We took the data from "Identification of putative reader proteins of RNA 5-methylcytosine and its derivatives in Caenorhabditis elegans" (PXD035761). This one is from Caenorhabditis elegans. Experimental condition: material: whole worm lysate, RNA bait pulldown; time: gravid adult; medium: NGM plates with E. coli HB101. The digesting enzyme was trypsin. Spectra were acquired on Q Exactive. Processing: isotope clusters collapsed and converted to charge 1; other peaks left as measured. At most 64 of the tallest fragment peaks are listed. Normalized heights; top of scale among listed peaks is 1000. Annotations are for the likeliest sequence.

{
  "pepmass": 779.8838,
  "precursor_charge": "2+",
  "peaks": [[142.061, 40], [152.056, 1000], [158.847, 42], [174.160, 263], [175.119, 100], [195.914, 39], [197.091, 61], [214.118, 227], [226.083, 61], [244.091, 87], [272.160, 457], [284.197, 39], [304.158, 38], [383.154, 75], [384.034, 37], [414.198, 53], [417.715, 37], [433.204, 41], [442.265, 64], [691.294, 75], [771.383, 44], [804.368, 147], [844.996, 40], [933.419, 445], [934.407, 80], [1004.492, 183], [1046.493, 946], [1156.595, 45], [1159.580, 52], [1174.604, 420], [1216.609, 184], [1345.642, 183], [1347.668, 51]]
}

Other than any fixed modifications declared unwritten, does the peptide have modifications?
No modifications to list.

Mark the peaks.
y(1)	175.119
y(2)	304.158
y(3)	433.204
y(5)	691.294
y(6)	804.368
y(7)	933.419
y(8)	1046.493
y(9)	1159.580
y(10)	1216.609
y(11)	1345.642
b(2)	214.118
b(2)-NH3	197.091
b(4)-NH3	383.154
precursor-NH3^2+	771.383
internal-NE-H2O	226.083
internal-NE	244.091
internal-GLL	284.197
internal-NEGL	414.198

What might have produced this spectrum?
1) VNEGLLELEEEER (0.99)